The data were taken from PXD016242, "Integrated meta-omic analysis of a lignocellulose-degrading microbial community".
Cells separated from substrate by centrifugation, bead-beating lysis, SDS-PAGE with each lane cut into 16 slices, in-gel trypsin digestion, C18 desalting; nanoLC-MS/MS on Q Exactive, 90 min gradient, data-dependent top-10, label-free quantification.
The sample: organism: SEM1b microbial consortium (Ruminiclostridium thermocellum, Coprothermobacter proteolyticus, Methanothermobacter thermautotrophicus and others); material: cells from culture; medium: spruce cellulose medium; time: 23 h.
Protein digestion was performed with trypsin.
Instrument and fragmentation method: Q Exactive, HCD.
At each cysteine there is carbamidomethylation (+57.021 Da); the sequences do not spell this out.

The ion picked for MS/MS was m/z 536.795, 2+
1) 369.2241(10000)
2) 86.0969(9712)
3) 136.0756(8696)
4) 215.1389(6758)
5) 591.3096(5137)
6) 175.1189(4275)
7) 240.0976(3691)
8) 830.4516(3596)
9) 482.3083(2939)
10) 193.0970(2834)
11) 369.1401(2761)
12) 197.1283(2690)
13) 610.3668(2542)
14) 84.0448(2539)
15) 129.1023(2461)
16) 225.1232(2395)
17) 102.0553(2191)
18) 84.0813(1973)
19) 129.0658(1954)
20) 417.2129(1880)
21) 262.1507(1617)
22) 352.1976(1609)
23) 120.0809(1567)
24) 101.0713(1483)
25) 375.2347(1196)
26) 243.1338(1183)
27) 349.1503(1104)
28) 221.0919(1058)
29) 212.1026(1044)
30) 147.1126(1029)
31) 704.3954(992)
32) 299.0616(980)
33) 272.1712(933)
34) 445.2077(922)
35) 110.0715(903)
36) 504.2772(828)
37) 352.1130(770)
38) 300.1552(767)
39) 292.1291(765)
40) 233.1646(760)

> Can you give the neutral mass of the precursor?
Mass (neutral) 1071.575 Da, computed as (m/z − 1.00728) × 2.

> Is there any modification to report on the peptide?
No, there is none to report.

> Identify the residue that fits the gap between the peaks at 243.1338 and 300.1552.
Observed 57.0214, residue mass 57.0215, matched to glycine (G).

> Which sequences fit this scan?
ELGYQIPPR
Confidence: 0.99

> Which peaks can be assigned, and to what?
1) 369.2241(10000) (y3)
2) 86.0969(9712) (imm. L/I)
3) 136.0756(8696) (imm. Y)
4) 215.1389(6758) (a2)
5) 591.3096(5137) (unassigned)
6) 175.1189(4275) (y1)
7) 240.0976(3691) (unassigned)
8) 830.4516(3596) (y7)
9) 482.3083(2939) (y4)
10) 193.0970(2834) (int. GY-CO)
11) 369.1401(2761) (unassigned)
12) 197.1283(2690) (unassigned)
13) 610.3668(2542) (y5)
14) 84.0448(2539) (imm. E-H2O)
15) 129.1023(2461) (unassigned)
16) 225.1232(2395) (b2-H2O)
17) 102.0553(2191) (a1)
18) 84.0813(1973) (unassigned)
19) 129.0658(1954) (unassigned)
20) 417.2129(1880) (unassigned)
21) 262.1507(1617) (unassigned)
22) 352.1976(1609) (y3-NH3)
23) 120.0809(1567) (unassigned)
24) 101.0713(1483) (imm. Q)
25) 375.2347(1196) (unassigned)
26) 243.1338(1183) (b2)
27) 349.1503(1104) (int. GYQ)
28) 221.0919(1058) (int. GY)
29) 212.1026(1044) (unassigned)
30) 147.1126(1029) (unassigned)
31) 704.3954(992) (unassigned)
32) 299.0616(980) (unassigned)
33) 272.1712(933) (y2)
34) 445.2077(922) (b4-H2O)
35) 110.0715(903) (unassigned)
36) 504.2772(828) (unassigned)
37) 352.1130(770) (unassigned)
38) 300.1552(767) (b3)
39) 292.1291(765) (int. YQ)
40) 233.1646(760) (unassigned)